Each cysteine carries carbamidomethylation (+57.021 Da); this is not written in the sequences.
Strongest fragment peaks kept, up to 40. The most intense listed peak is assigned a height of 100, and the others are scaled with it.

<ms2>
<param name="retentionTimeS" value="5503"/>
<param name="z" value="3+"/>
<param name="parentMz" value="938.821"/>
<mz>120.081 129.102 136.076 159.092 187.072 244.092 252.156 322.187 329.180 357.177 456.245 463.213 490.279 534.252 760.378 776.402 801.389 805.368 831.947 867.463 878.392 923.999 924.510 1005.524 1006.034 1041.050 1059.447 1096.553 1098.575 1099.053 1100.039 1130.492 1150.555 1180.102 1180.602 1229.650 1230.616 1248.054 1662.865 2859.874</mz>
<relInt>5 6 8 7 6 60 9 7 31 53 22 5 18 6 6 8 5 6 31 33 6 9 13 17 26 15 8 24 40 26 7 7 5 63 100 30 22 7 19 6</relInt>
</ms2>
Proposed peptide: DAGLVYDAYLAPNNLKPVVAEFYGSK
Confidence in the match: 90%
Runners-up: -
Mods: none
Share of listed intensity explained: 81%
Bond coverage: 12 of 25
Protein: Serotransferrin (TF, P02787)
Location: 82-107
Species: Homo sapiens
Neutral mass: 2813.441 Da
Peptide ends: one end was not made by the enzyme
Peaks accounted for:
y21^2 isotope	1180.602
y21^2	1180.102
b3	244.092
b4	357.177
y20^2	1098.575
y16^2	867.463
y15^2	831.947
a4	329.180
y22^2	1229.650
b21-17^2	1099.053
y18^2 isotope	1006.034
y10	1096.553
b5	456.245
y15	1662.865
y18^2	1005.524
y19^2	1041.050
y17^2	923.999
imm. Y	136.076
b2	187.072
b8	805.368
y1-18	129.102
imm. F	120.081
y7	801.389

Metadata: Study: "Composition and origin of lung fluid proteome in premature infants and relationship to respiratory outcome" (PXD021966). The sample comes from Homo sapiens. Sample details: material: tracheal aspirate; clinical group: intubated premature infant with lung injury. The enzyme used for digestion was trypsin. These are HCD spectra acquired on Q Exactive.